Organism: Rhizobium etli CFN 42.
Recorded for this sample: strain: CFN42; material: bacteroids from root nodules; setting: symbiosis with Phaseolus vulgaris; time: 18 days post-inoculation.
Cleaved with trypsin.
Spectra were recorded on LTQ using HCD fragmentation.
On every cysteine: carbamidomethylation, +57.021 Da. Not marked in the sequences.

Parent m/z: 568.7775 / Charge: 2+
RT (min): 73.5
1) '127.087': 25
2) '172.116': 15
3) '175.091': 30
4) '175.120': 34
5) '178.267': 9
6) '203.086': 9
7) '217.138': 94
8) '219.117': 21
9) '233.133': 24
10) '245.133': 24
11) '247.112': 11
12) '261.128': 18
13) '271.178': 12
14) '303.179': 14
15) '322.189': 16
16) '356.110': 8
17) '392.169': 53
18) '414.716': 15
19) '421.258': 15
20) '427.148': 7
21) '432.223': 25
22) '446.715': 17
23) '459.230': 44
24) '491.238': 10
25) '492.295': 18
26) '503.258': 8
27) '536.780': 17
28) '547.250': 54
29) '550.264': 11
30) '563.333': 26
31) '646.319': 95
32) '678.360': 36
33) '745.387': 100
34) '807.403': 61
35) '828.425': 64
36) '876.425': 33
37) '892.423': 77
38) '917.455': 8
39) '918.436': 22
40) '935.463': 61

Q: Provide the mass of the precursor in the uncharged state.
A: 1135.540 Da, the result of (m/z minus 1.00728) times 2.

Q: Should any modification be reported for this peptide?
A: Affirmative: oxidation on M3.

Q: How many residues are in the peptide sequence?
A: 10 residues long.

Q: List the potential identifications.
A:
- MIM[+15.9949]VVDEAGR | secure

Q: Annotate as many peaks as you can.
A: 175.120 -> y1, 303.179 -> y3, 432.223 -> y4, 547.250 -> y5, 646.319 -> y6, 745.387 -> y7, 892.423 -> y8, 446.715 -> y8++, 503.258 -> y9++, 245.133 -> b2, 392.169 -> b3, 491.238 -> b4, 828.425 -> y8-CH4SO, 414.716 -> y8-CH4SO++, 217.138 -> a2, 536.780 -> precursor-CH4SO++, 219.117 -> int M[+15.9949]V-CO, 233.133 -> int IM[+15.9949]-CO, 247.112 -> int M[+15.9949]V, 261.128 -> int IM[+15.9949]

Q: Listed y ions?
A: y1, y3, y4, y5, y6, y7, y8 and y9.

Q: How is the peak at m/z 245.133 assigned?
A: m/z 245.133 represents b2, namely the first 2 residues (MI), charge 1+.

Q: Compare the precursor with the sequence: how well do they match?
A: We calculate m/z 568.7756, so the error is +3.4 ppm.